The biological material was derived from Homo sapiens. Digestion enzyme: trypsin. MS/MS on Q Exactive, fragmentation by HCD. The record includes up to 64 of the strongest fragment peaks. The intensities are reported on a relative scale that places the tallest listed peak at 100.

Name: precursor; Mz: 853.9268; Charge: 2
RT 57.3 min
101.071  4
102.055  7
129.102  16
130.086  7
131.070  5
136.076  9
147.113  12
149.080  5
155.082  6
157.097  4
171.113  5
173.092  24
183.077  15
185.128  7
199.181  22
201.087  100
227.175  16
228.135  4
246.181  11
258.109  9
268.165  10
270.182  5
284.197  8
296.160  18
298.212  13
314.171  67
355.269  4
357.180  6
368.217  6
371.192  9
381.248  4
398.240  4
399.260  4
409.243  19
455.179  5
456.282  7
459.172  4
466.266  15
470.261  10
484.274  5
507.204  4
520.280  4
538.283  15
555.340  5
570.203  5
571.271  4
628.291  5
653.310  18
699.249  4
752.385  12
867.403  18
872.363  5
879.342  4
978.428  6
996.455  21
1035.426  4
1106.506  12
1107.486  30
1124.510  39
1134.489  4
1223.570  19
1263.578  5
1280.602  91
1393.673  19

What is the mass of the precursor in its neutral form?
1705.839 Da [(m/z − 1.00728) × 2].

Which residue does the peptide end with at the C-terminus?
Lysine (K).

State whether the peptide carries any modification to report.
No, nothing to report.

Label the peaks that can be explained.
* 147.113 = y1+
* 246.181 = y2+
* 409.243 = y3+
* 538.283 = y4+
* 653.310 = y5+
* 752.385 = y6+
* 867.403 = y7+
* 996.455 = y8+
* 1124.510 = y9+
* 1223.570 = y10+
* 1280.602 = y11+
* 1393.673 = y12+
* 201.087 = b2+
* 314.171 = b3+
* 484.274 = b5+
* 129.102 = y1-H2O+
* 130.086 = y1-NH3+
* 520.280 = y4-H2O+
* 978.428 = y8-H2O+
* 1106.506 = y9-H2O+
* 1107.486 = y9-NH3+
* 1263.578 = y11-NH3+
* 183.077 = b2-H2O+
* 296.160 = b3-H2O+
* 466.266 = b5-H2O+
* 102.055 = a1+
* 173.092 = a2+
* 456.282 = a5+
* 157.097 = GV internal
* 171.113 = LG internal
* 185.128 = AL internal
* 199.181 = LL-CO internal
* 227.175 = LL internal
* 228.135 = VQ internal
* 258.109 = QE internal
* 270.182 = LGV internal
* 284.197 = LLG internal
* 298.212 = ALL internal
* 398.240 = LGVQ internal
* 459.172 = EDVD internal
* 507.204 = VDEY internal
* 101.071 = imm. Q
* 136.076 = imm. Y

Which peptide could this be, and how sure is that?
EALLGVQEDVDEYVK [0.99]